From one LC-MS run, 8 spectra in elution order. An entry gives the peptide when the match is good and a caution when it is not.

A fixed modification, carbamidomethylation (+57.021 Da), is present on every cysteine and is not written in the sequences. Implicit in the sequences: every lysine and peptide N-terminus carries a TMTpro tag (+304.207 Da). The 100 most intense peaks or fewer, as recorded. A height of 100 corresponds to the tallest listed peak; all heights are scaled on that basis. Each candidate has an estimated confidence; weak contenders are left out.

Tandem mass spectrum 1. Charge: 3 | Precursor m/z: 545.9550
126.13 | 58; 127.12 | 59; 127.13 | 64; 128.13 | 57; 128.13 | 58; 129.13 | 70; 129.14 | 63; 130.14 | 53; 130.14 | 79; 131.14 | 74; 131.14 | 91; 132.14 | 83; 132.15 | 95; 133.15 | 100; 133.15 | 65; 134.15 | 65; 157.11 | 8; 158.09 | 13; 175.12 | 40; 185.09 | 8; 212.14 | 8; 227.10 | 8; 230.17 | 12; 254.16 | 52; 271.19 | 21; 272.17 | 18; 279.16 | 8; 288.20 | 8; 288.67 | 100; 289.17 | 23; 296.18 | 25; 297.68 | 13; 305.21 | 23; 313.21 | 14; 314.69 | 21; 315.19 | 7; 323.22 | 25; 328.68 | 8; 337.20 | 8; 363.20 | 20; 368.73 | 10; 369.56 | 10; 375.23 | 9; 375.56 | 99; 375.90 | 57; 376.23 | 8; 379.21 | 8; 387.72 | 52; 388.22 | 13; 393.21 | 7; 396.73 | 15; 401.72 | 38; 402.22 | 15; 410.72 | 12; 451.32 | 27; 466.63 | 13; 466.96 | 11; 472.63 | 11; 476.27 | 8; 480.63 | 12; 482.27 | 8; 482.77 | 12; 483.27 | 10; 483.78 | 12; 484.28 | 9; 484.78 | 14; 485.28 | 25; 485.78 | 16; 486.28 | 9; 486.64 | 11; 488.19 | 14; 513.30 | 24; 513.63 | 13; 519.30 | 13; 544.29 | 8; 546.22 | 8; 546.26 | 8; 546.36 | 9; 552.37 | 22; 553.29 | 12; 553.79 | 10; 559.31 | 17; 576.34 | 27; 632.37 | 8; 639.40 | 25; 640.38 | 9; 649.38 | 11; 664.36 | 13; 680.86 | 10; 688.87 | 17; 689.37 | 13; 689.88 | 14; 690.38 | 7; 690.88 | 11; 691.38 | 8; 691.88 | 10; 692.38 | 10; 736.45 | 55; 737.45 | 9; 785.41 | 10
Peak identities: -
Hits: not identified

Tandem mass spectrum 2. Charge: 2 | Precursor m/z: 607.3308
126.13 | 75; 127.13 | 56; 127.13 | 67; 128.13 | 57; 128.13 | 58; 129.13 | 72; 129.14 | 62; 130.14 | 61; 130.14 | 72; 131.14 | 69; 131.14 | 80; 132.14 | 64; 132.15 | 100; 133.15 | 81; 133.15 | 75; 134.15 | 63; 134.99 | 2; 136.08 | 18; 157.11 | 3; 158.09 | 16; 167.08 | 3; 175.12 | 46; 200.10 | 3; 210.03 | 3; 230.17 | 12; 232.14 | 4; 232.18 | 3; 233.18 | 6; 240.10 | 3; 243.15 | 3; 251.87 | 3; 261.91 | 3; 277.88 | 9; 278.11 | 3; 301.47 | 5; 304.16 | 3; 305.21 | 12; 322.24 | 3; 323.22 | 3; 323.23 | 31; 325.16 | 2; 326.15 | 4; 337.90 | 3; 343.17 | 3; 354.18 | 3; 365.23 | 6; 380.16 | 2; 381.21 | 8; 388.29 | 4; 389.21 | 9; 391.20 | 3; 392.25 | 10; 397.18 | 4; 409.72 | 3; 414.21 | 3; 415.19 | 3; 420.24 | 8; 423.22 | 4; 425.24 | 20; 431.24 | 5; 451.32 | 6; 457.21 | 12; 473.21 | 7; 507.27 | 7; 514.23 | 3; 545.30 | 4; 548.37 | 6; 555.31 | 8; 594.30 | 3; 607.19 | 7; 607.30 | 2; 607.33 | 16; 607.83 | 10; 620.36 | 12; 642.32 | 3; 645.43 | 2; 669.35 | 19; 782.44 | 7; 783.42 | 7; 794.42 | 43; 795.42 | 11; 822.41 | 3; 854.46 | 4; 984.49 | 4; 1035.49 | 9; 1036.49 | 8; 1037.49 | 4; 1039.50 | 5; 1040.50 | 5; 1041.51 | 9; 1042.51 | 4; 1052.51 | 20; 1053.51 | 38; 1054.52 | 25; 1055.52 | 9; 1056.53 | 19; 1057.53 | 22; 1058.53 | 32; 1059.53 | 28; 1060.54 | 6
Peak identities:
reporter ion	132.15
reporter ion	133.15
reporter ion	131.14
reporter ion	133.15
reporter ion	126.13
reporter ion	129.13
reporter ion	130.14
reporter ion	131.14
reporter ion	127.13
reporter ion	132.14
reporter ion	134.15
reporter ion	129.14
reporter ion	130.14
reporter ion	128.13
reporter ion	128.13
reporter ion	127.13
y1	175.12
b3	669.35
immonium Y	136.08
p++	607.33
y1-NH3	158.09
cleaved tag	305.21
b1	392.25
p++ 13C	607.83
b2	555.31
b4	782.44
y4	545.30
y1-H2O	157.11
y6	822.41
y3-H2O	414.21
y2	304.16
y3-NH3	415.19
internal YNL	391.20
y5-NH3	642.32
Hits:
1. SYNLQER (probable)
Formula: C46[13C]7H85N13[15N]2O17
Error: +3.9 ppm
Residues the ladder does not order: none

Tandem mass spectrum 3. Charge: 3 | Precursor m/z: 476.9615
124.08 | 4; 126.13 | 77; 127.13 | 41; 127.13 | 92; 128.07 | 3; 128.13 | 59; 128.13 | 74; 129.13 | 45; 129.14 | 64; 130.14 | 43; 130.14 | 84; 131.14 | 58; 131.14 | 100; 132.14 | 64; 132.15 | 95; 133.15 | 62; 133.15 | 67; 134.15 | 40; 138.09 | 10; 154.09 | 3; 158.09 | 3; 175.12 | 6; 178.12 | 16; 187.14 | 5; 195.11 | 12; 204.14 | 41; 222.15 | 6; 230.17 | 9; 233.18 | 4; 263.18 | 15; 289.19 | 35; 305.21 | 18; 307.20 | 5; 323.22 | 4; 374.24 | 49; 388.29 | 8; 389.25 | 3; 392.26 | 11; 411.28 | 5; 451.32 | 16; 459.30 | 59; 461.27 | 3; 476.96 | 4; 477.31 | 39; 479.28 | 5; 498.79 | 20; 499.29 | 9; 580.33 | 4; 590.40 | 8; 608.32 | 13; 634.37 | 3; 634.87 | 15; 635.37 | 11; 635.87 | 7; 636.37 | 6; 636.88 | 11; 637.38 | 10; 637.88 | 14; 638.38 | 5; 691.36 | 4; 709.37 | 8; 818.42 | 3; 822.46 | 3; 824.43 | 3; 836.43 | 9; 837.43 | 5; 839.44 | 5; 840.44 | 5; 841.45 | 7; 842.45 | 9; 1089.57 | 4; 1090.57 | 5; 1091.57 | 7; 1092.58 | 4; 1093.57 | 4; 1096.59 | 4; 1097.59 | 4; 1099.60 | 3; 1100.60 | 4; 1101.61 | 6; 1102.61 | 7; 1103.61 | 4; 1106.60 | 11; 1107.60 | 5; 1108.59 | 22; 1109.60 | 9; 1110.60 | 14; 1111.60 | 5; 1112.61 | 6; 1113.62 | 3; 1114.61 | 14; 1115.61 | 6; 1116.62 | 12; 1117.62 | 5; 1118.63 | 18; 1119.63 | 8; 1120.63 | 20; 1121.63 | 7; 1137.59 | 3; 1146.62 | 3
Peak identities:
reporter ion	131.14
reporter ion	132.15
reporter ion	127.13
reporter ion	130.14
reporter ion	126.13
reporter ion	128.13
reporter ion	133.15
reporter ion	129.14
reporter ion	132.14
reporter ion	133.15
reporter ion	128.13
reporter ion	131.14
reporter ion	129.13
reporter ion	130.14
reporter ion	127.13
reporter ion	134.15
cleaved tag	305.21
y1	451.32
b3	608.32
y2-NH3	590.40
b4	709.37
b2	479.28
y4++	411.28
p+++	476.96
a3	580.33
b4-H2O	691.36
b5	822.46
b2-H2O	461.27
Hits:
1. SSETLRK (favoured)

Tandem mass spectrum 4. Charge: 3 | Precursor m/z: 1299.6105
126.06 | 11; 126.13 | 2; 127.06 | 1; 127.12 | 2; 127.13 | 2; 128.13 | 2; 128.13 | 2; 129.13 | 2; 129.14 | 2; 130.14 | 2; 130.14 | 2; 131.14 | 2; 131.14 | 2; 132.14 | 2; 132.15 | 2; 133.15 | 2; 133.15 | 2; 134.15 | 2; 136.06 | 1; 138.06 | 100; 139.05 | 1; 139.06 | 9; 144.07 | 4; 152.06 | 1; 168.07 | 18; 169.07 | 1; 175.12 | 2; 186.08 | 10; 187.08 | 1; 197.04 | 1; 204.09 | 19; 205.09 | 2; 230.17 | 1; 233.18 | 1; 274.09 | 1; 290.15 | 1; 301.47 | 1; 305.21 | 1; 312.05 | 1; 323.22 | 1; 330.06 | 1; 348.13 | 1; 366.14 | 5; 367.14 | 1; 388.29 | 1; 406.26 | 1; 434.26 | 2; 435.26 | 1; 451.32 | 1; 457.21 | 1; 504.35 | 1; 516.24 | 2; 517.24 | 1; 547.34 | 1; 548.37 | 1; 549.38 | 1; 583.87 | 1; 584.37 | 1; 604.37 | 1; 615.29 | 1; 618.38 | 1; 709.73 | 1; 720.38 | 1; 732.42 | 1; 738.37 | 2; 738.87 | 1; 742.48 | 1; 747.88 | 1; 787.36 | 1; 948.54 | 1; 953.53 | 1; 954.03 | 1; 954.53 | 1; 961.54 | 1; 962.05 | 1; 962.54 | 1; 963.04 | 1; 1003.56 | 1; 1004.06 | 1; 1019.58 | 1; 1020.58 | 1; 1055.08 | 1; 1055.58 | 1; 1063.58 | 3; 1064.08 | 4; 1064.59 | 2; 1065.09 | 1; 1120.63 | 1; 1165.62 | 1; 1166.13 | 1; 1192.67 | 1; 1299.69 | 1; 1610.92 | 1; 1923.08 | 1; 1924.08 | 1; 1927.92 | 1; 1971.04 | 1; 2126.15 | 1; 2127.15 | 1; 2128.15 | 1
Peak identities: -
Hits: no peptide assigned

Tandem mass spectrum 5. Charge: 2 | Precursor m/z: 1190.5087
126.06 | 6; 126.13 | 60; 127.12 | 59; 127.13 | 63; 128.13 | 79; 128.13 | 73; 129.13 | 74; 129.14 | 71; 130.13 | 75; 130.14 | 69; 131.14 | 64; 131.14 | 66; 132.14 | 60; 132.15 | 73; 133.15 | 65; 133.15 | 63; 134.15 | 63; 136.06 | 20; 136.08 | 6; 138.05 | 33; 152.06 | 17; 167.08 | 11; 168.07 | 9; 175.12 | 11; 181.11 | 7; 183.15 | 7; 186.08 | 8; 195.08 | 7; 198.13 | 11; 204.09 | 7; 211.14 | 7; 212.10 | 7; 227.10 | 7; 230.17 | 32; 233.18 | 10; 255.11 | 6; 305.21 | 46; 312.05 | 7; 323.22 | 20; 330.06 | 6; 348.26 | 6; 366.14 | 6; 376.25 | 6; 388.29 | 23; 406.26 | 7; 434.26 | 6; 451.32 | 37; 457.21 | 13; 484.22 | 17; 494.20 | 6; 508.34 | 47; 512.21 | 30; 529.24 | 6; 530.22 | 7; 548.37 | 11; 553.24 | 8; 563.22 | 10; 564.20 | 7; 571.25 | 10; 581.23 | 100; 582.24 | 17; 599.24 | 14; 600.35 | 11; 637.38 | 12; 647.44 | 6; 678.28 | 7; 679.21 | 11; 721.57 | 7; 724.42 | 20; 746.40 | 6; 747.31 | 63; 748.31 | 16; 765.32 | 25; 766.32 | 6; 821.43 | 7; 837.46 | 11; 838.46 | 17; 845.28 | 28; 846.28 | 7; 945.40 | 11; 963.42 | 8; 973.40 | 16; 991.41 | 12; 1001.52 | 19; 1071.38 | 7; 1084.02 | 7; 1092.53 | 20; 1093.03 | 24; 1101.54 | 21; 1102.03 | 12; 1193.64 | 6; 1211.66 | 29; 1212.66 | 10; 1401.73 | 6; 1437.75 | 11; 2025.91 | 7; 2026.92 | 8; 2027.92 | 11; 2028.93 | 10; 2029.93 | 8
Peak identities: -
Hits: not identified

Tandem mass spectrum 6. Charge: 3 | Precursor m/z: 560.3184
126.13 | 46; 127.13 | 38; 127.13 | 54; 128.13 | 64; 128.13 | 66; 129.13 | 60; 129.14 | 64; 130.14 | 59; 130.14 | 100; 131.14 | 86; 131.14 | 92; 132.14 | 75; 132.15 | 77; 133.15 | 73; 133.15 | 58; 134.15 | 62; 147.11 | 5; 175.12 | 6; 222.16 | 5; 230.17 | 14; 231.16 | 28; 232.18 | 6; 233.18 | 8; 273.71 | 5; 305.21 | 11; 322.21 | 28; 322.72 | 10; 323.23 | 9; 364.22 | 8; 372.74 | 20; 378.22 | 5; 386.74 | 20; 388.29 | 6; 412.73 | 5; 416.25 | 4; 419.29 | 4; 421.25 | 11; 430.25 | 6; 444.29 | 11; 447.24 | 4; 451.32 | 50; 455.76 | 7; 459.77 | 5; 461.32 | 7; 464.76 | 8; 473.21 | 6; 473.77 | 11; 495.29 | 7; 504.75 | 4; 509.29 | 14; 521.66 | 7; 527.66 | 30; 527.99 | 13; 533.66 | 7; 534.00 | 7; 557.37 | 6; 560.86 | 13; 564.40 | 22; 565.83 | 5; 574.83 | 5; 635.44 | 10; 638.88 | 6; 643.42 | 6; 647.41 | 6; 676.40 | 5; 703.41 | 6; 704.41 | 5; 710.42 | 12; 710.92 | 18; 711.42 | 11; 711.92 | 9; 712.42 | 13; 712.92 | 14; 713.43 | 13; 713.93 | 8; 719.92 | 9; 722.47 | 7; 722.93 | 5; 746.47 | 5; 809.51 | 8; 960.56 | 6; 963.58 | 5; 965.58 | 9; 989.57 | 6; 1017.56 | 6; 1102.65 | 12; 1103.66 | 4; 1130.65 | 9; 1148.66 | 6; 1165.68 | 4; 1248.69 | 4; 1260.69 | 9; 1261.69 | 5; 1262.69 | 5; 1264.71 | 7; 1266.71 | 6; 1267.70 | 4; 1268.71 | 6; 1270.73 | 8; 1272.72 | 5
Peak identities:
reporter ion	130.14
reporter ion	131.14
reporter ion	131.14
reporter ion	132.15
reporter ion	132.14
reporter ion	133.15
reporter ion	128.13
reporter ion	129.14
reporter ion	128.13
reporter ion	134.15
reporter ion	129.13
reporter ion	130.14
reporter ion	133.15
reporter ion	127.13
y1	451.32
reporter ion	126.13
reporter ion	127.13
p-H3PO4+++	527.66
b3-H3PO4++	322.21
b1++	231.16
y2	564.40
b4-H3PO4++	386.74
b7-H3PO4++	509.29
p-H3PO4+++ 13C	527.99
b6-H3PO4++	473.77
cleaved tag	305.21
b3-H3PO4++ 13C	322.72
y3	635.44
b8-H3PO4	1130.65
y5	809.51
y4	722.47
b1	461.32
b2-NH3	557.37
b7-H3PO4	1017.56
b3-H3PO4	643.42
b5-H3PO4++	430.25
b8-H3PO4++	565.83
Hits:
1. RLS[+79.9663]ESSALK (secure)
Formula: C57[13C]14H126N15[15N]4O24P
Error: +1.3 ppm
Residues the ladder does not order: L2-E4

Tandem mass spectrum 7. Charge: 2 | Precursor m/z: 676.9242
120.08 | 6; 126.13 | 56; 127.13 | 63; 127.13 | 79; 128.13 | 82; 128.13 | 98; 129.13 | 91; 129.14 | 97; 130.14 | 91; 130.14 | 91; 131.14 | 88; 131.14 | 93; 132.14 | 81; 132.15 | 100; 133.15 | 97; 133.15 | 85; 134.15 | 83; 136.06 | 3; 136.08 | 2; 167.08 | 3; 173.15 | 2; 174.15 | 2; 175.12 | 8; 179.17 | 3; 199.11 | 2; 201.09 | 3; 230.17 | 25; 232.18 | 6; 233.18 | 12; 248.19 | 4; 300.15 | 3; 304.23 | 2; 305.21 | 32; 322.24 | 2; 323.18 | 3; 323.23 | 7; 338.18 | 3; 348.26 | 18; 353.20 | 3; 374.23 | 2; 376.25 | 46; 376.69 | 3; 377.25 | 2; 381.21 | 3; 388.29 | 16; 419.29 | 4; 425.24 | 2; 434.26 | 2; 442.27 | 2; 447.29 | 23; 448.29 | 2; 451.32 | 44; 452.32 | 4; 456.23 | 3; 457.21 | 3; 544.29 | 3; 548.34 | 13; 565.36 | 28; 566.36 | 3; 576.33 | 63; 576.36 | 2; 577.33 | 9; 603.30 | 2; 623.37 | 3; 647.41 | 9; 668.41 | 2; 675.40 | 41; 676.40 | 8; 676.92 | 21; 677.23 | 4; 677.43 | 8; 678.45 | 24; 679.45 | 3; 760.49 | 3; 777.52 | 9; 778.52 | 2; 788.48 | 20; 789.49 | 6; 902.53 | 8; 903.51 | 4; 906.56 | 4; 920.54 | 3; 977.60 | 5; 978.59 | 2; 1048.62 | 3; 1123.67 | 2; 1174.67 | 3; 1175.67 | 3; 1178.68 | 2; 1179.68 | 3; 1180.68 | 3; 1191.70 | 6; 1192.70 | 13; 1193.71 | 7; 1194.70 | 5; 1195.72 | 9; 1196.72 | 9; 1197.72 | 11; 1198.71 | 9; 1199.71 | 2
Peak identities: -
Hits: no reliable match

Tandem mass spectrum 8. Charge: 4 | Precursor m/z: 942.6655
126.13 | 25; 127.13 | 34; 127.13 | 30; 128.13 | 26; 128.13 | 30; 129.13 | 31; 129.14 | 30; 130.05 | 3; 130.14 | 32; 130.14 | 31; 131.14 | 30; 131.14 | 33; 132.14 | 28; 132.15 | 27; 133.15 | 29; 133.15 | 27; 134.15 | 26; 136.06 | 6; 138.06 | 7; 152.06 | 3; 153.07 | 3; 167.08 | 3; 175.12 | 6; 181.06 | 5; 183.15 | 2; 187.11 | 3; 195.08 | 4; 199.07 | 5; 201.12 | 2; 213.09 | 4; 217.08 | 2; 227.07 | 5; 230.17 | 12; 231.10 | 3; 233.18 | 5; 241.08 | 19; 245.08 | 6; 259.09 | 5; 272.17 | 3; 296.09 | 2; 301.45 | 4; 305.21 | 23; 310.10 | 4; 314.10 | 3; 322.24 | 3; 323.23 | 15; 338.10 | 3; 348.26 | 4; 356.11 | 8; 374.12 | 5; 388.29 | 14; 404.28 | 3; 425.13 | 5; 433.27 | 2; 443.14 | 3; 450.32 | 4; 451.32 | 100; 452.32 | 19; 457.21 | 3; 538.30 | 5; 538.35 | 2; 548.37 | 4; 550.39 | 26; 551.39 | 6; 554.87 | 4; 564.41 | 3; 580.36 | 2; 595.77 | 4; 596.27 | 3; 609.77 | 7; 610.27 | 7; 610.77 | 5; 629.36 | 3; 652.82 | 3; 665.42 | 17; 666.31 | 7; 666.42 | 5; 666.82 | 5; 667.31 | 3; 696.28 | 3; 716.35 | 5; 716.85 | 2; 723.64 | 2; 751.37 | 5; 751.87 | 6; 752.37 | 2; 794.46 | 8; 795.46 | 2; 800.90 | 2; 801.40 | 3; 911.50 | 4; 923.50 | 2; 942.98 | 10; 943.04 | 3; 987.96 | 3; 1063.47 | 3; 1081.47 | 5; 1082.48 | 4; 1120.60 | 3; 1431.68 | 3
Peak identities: -
Hits: no reliable match

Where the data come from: The sample originates from Mus musculus. The study looks for mechanisms of therapeutic escape in CRLF2-rearranged Ph-like acute lymphoblastic leukemia patient-derived xenografts treated in vivo with the JAK inhibitor ruxolitinib. Leukemia cells harvested at five treatment timepoints from two xenograft models were combined in one TMT16 phosphoproteomics pool. The pool was fractionated, and each run is one fraction. Sample details: run type: fraction series; material: leukemia cells from xenograft; health: CRLF2-rearranged Ph-like B-cell acute lymphoblastic leukemia; treatment: ruxolitinib in vivo; extract: TiO2 phosphopeptide enrichment; mixed channels: ruxolitinib 0, 3, 7, 28, 56 days in two xenograft models; fraction: 19. Enzymatic digestion was performed using trypsin. Precursors were fragmented using HCD; instrument: Q Exactive HF.